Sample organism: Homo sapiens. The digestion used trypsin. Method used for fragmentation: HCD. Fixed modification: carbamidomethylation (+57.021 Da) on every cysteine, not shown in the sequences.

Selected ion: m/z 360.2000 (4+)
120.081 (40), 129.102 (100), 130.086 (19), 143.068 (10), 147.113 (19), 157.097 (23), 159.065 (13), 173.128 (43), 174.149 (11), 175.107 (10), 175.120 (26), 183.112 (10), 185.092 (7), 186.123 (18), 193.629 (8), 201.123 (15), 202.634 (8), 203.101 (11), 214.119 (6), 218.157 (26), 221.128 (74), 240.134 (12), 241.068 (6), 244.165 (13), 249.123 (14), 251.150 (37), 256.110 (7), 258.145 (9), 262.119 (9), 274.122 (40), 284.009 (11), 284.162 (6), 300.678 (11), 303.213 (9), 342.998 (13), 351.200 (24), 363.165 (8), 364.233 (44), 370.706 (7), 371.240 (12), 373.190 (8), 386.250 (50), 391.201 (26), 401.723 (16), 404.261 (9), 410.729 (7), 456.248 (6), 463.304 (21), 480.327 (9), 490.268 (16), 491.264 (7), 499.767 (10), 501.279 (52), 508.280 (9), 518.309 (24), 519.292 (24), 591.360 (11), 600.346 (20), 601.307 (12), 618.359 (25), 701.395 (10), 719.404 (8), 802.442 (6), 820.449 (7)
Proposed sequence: GVTFNVTTVDTKR
Conf.: good
Mods: none; Calculated mass: 1436.7623 Da; Precursor error: +5.9 ppm; Intensity explained: 62%; Bond coverage: 9 of 12; Source protein: Chloride intracellular channel protein 1 (CLIC1, O00299); Protein positions: 38-50; Order not fixed by the main ion series: G1-V2, F4-V6
Ion assignments: a2 129.102 | TF-CO internal 221.128 | y4-H2O 501.279 | y3-H2O 386.250 | VT-CO internal 173.128 | imm. F 120.081 | y1 175.120 | y5 618.359 | y6-H2O²⁺ 351.200 | y4 519.292 | b2 157.097 | y5-H2O 600.346 | NV-CO internal 186.123 | y7-H2O²⁺ 401.723 | VT internal 201.123 | TF internal 249.123 | b3-H2O 240.134 | y5-H2O²⁺ 300.678 | TT internal 203.101 | y6-H2O 701.395 | VT-H2O internal 183.112 | TT-CO internal 175.107 | b3 258.145 | y2 303.213 | y9-H2O²⁺ 508.280 | FN internal 262.119 | y3 404.261 | y3-H2O²⁺ 193.629 | TFN internal 363.165 | y3²⁺ 202.634 | y6 719.404 | TT-H2O internal 185.092 | y7²⁺ 410.729 | y7 820.449 | NV internal 214.119 | y7-H2O 802.442